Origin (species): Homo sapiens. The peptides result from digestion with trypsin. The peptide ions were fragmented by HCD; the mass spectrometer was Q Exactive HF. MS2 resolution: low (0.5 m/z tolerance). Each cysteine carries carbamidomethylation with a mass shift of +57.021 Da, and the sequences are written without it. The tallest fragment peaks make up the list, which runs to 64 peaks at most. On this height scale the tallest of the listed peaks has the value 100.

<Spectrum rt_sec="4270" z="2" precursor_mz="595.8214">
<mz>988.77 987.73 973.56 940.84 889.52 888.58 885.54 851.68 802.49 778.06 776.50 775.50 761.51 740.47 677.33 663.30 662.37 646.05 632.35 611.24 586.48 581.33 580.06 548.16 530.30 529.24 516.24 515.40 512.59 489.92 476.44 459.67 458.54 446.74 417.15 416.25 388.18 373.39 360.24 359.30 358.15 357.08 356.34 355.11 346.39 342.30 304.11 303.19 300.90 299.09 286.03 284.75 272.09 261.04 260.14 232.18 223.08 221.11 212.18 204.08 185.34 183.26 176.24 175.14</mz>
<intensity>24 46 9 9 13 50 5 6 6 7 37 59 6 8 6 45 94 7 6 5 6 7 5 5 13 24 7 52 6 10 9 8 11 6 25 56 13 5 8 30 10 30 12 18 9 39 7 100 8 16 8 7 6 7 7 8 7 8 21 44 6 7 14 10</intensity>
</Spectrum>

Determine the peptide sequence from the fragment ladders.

The precursor m/z of 595.8214 at charge 2+ translates to a neutral mass of 1189.628 Da.

Stepping through the y ions from the C-terminus, beginning from water plus a proton (19.018):
y1 175.14: +156.12 = R
y3 359.30: +184.16 = a gap that may be A + L/I, or P + S (this step gives no order)
y ion 515.40: +156.10 = a gap that may be R, or G + V (this step gives no order)
y ion 662.37: +146.97 = F
y ion 775.50: +113.13 = L/I
y ion 888.58: +113.08 = L/I
y ion 987.73: +99.15 = V
Delta mass, final y ion to intact peptide (MH+): 202.91 = a gap that this step does not resolve

Starting from a proton (1.007), the b series reads from the N-terminus:
b ion 204.08: +203.07 = a gap that this step does not resolve
b ion 303.19: +99.11 = V
b ion 416.25: +113.06 = L/I
b ion 529.24: +112.99 = L/I

These steps get as far as (203.07 Da)VLLF(156.10 Da)(184.16 Da)R, leaving the gaps open. L = Leu or Ile.

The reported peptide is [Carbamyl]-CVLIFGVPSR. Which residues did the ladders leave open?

203.07 Da is [Carbamyl]-C[Carbamidomethyl], whose residues add up to 203.036.
156.10 Da is GV, whose residues add up to 156.090.
184.16 Da is PS, whose residues add up to 184.085.
Its calculated mass is 1189.628 Da, and the precursor gives 1189.628.

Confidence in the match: fairly high, 85%
Peak annotations: 175.14 [y1]; 176.24 [a1]; 204.08 [b1]; 303.19 [b2]; 359.30 [y3]; 360.24 [y3 isotope]; 388.18 [a3 or y7++]; 416.25 [b3]; 515.40 [y5]; 516.24 [y5 isotope]; 529.24 [b4]; 662.37 [y6]; 663.30 [y6 isotope]; 775.50 [y7]; 776.50 [y7 isotope]; 888.58 [y8]; 889.52 [y8 isotope]; 987.73 [y9]; 988.77 [y9 isotope]